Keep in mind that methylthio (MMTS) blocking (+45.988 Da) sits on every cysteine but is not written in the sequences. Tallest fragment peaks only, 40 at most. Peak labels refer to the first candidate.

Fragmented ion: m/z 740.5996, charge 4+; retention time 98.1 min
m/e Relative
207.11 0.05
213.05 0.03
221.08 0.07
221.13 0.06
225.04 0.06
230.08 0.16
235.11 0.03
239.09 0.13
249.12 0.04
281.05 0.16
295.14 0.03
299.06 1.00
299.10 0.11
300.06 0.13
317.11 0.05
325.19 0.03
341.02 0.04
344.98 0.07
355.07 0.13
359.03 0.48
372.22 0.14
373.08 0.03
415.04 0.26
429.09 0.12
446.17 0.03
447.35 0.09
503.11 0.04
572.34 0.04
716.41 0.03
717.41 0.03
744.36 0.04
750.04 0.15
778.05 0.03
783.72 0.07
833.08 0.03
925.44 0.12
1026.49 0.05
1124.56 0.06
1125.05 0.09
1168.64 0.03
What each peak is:
b2 230.08
y21³⁺ 750.04
y3 372.22
b3-H2O 299.10
y21²⁺ iso1 1125.05
y22³⁺ 783.72
y21²⁺ 1124.56
b3 317.11
y5 572.34
b2-NH3 213.05
b4-H2O 446.17
y11 1168.64
Suggested sequence: NDSFFTPDSNHNSLSQSTTGHLSLPQK, probable
Modified residues: none; Chemical formula: C126H191N37O46; Matched intensity: 22%; Backbone bonds with an ion: 7 of 26; Protein match: Regulation of nuclear pre-mRNA domain-containing protein 2 (RPRD2, Q5VT52); Taxon: Homo sapiens; Order not shown by the fragments: N1-D2, P7-Q16, S17-L22, S23-L24, P25-K27

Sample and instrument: Sample origin: Homo sapiens. Sample conditions: strain: HEK293T; material: cells (anti-FLAG immunoprecipitate); time: 48 h after transfection. The proteins underwent trypsin digestion. MS2 spectra: HCD, acquired on Q Exactive.